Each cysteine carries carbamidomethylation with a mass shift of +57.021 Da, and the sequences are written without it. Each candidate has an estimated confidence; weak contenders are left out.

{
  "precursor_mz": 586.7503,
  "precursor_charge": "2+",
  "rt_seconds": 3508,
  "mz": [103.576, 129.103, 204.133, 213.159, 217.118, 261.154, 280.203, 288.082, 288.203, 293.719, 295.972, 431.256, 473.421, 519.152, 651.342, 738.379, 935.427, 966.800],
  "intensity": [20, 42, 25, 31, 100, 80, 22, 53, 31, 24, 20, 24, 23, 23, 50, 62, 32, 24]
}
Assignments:
ion	m/z
y2 +GK	204.133
y3 +G	261.154
y5 +GL	431.256
y7 +GY	651.342
y8 +S	738.379
b3 +GDD	288.082
y1-18	129.103
Top candidate: GDDM(+15.99)SGYGLGGK
Conf.: 0.99
PTMs: oxidation on M4
Bonds covered: 6 of 11
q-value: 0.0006
Precursor neutral mass: 1171.486 Da
Order not fixed by the main ion series: G1-D3, G6-Y7, G8-L9, G11-K12

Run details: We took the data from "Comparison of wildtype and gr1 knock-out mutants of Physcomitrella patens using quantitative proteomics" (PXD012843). Sample: Physcomitrium patens. Sample details: material: protonema; treatment: low light; mixed genotypes: wild type background (plastid roGFP2 sensor line) and gr1 knockout. The protease here was trypsin. The measurements used Q Exactive as the mass spectrometer and HCD for fragmentation.